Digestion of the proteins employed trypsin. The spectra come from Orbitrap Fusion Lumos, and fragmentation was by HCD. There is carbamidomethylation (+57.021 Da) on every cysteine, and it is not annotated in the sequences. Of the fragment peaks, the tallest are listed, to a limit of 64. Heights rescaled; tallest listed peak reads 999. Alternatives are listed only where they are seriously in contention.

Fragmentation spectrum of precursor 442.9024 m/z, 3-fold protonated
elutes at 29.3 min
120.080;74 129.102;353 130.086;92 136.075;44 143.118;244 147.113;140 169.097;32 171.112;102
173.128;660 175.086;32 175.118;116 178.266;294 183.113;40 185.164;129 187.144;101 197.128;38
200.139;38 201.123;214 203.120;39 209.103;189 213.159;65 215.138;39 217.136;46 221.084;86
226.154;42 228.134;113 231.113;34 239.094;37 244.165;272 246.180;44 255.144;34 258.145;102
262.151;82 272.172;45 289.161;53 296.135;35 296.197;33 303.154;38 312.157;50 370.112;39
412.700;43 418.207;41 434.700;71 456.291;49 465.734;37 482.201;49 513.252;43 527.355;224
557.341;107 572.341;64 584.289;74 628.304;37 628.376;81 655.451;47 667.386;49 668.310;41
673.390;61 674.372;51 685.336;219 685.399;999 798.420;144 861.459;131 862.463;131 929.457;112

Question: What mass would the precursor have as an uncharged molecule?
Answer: The expression (m/z − 1.00728) × 3 evaluates to 1325.685 Da.

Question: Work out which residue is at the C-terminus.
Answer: Arginine (R)

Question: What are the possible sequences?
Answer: AVAGVMITASHNR
Probability: 99%

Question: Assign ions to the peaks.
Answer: 143.118 -> a2; 685.336 -> y6; 798.420 -> y7; 175.118 -> y1; 929.457 -> y8; 171.112 -> b2; 584.289 -> y5; 289.161 -> y2; 513.252 -> y4; 668.310 -> y6-NH3
Likely also present: TVGATALPR/2 at m/z 443.26, with 201.123 -> b2; 258.145 -> b3; 272.172 -> y2; 456.291 -> y4; 557.341 -> y5; 628.376 -> y6; 685.399 -> y7